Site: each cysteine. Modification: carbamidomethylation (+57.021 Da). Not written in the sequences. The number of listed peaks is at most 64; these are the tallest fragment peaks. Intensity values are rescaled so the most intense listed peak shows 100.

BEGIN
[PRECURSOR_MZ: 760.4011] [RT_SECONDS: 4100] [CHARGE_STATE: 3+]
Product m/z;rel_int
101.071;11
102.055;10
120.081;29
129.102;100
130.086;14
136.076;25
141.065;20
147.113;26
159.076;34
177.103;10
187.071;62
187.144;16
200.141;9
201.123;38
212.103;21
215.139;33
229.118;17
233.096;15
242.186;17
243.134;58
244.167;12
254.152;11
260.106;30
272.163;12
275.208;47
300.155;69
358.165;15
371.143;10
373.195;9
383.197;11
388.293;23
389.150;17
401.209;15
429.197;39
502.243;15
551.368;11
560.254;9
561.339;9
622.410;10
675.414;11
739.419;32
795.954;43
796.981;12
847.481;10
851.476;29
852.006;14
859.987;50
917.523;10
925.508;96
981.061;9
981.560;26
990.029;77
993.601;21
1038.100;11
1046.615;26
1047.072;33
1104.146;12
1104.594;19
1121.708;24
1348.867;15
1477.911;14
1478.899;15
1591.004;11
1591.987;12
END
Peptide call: ADLEMQIENLKEELAYLKK at M+1 0.90
Modified residues: none | Elemental formula: C101H168N24O33S | Theoretical neutral mass: 2277.1926 Da | Intensity explained: 64% | Bond coverage: 9 of 18 | From protein: Keratin, type I cytoskeletal 17 (KRT17, Q04695) | Position in protein: 202-220 | Organism: Homo sapiens | Precursor neutral mass: 2278.181 Da (M+1 peak)
Ion assignments: 129.102 y1-H2O, 925.508 y15^2+, 990.029 y16^2+, 300.155 b3, 187.071 b2, 243.134 int. LE, 859.987 y14^2+, 275.208 y2, 795.954 y13^2+, 429.197 b4, 201.123 int. DL-CO, 159.076 a2, 215.139 int. LE-CO, 739.419 y12^2+, 260.106 int. MQ, 851.476 y14-NH3^2+, 147.113 y1, 136.076 immonium Y, 388.293 y3, 242.186 int. LK, 389.150 int. EMQ, 229.118 int. DL, 130.086 y1-NH3, 272.163 a3, 101.071 immonium Q, 102.055 immonium E

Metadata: Taxon: Homo sapiens. Proteolysis: trypsin. The method of fragmentation was HCD.